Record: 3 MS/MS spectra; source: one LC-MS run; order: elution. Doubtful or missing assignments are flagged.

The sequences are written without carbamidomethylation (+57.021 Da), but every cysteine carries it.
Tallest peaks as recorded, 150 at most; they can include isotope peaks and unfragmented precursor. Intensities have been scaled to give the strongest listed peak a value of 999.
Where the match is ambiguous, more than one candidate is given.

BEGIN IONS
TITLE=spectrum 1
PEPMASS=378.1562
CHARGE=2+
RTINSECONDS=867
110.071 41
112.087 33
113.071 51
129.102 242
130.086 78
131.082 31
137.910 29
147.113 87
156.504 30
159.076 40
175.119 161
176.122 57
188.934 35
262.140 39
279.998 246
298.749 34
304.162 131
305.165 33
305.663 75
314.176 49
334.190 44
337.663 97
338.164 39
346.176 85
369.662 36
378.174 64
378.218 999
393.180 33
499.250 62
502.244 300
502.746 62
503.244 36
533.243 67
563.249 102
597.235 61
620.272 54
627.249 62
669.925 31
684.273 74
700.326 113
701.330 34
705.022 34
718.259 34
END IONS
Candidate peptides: {"ASGM(ox)MDK": "85%"}
Share of listed intensity explained: 18%
Measured neutral mass: 754.298 Da
Matched peaks: 129.102: y1-H2O | 147.113: y1 | 130.086: y1-NH3 | 684.273: y6 | 597.235: y5 | 620.272: y6-CH4SO | 159.076: b2 | 262.140: y2 | 393.180: y3 | 131.082: a2

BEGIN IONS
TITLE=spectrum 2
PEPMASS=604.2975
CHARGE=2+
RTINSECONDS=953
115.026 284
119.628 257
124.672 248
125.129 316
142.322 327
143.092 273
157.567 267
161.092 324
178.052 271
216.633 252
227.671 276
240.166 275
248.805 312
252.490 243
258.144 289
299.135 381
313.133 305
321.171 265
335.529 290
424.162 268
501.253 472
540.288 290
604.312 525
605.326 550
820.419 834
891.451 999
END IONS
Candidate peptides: none found
Measured neutral mass: 1206.580 Da

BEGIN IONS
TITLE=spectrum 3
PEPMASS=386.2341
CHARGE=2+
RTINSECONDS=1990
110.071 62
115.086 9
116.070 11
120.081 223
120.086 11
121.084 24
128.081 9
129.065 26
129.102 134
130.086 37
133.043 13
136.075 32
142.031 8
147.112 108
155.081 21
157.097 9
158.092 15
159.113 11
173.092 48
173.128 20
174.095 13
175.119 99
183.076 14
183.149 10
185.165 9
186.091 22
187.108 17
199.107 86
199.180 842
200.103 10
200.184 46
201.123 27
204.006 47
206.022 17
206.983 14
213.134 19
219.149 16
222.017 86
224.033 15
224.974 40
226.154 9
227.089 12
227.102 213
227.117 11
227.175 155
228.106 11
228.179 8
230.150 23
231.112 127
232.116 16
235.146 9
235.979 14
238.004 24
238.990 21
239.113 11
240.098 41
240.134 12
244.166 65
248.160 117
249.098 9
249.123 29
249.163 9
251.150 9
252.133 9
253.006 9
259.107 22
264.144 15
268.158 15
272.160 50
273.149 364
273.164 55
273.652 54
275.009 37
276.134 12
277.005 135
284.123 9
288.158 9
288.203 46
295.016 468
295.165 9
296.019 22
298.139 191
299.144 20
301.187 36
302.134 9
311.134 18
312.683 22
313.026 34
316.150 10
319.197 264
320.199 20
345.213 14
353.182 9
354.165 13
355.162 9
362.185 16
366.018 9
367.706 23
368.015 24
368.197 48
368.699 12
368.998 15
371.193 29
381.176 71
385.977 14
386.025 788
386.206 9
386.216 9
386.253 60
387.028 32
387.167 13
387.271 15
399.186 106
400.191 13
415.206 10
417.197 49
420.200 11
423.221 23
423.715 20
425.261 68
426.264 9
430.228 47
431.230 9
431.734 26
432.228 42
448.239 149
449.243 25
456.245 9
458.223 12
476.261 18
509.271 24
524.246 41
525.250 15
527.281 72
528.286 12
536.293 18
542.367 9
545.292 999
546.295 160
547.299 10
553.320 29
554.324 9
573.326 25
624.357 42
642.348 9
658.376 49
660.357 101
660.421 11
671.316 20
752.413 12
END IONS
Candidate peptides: {"LLPEATK": "95%"}
Share of listed intensity explained: 51%
Measured neutral mass: 770.454 Da
Matched peaks: 545.292: y5 | 199.180: a2 | 273.149: y5++ | 319.197: y3 | 227.102: int(PE) | 298.139: int(PEA) | 546.295: y5 M+1 | 227.175: b2 | 448.239: y4 | 129.102: y1-H2O | 248.160: y2 | 147.112: y1 | 399.186: int(PEAT) | 199.107: int(PE-CO) | 527.281: y5-H2O | 273.652: y5++ M+1 | 658.376: y6 | 173.092: int(AT) | 430.228: y4-H2O | 200.184: a2 M+1 | 130.086: y1-NH3 | 301.187: y3-H2O | 449.243: y4 M+1 | 230.150: y2-H2O | 155.081: int(AT-H2O) | 320.199: y3 M+1 | 299.144: int(PEA) M+1 | 264.144: y5-H2O++ | 400.191: int(PEAT) M+1 | 174.095: int(AT) M+1 | 528.286: y5-H2O M+1 | 228.106: int(PE) M+1 | 547.299: y5 M+2 | 249.163: y2 M+1 | 302.134: int(EAT) | 431.230: y4-H2O M+1 | 284.123: int(EAT-H2O) | 228.179: b2 M+1

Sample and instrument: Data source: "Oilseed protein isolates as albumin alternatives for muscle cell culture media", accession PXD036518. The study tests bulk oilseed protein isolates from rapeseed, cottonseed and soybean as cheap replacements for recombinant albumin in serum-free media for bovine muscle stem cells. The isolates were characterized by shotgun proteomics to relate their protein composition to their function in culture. Alkaline extraction (pH 12.5), acid precipitation (pH 4.5), resolubilization at pH 7.2, 3 kDa ultrafiltration; DTT/IAA, S-trap trypsin digestion; nanoLC C18 100-min gradient, Orbitrap Exploris 480 DDA. The sample: organism: Brassica napus; material: rapeseed protein isolate; extract: alkaline extraction, acid precipitation, soluble at pH 7.2, ultrafiltration 3 kDa. The proteins had been digested by trypsin. Note that the data were acquired on Orbitrap Exploris 480 with HCD fragmentation.